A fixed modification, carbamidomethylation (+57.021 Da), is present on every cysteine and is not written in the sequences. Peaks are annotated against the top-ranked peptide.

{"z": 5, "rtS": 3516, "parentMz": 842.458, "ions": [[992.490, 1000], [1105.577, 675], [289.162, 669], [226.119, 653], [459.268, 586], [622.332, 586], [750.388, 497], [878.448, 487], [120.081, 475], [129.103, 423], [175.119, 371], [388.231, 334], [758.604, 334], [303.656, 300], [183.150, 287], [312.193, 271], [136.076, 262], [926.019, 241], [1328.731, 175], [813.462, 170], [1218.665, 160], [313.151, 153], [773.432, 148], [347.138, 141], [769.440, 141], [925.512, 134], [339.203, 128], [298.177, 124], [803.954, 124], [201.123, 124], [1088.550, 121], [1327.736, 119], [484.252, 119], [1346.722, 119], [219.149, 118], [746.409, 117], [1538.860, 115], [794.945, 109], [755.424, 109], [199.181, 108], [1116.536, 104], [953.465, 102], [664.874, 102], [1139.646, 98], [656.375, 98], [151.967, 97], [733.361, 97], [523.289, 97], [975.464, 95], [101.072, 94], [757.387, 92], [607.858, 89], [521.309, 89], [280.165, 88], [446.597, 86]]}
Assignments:
101.072,imm Q
136.076,imm Y
175.119,y1
201.123,int. IS
226.119,int. PQ
280.165,int. PIS-H2O
289.162,y2
298.177,int. PIS
312.193,b3
313.151,int. SPQ
339.203,int. PQL
347.138,int. M(+15.99)AQ
388.231,y3
459.268,y4
484.252,int. NQQL
523.289,b5
622.332,y5
733.361,y6-NH3
750.388,y6
755.424,b7-H2O
769.440,b15^2+
773.432,b7
803.954,b16-H2O^2+
878.448,y7
925.512,b18^2+
926.019,b18^2+ 13C
975.464,y8-NH3
992.490,y8
1088.550,y9-NH3
1105.577,y9
1218.665,y10
1327.736,b13
1328.731,b13 13C
1346.722,y11
Ranked matches:
#1 TPLPNLHPGLVSTPISPQLVNQQLVM(+15.99)AQLLNQQYAVNR	0.90
Mods: oxidation on M26
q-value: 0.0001
Protein match: DNA-binding protein SATB1 (SATB1, Q01826)
Measured neutral mass: 4207.254 Da
Residues the ladder does not order: T1-L3, P4-N5, L6-H7, P8-T13, P14-I15, S16-Q18, L19-A27

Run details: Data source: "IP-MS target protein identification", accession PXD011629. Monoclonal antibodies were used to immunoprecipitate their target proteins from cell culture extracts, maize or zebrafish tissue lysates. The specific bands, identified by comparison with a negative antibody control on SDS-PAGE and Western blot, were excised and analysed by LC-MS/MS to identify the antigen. Conditions of this sample: material: SDS-PAGE gel band of immunoprecipitate; treatment: immunoprecipitation with monoclonal antibody; extract: antibody pull-down, in-gel digest. Proteolysis: trypsin. The method of fragmentation was HCD.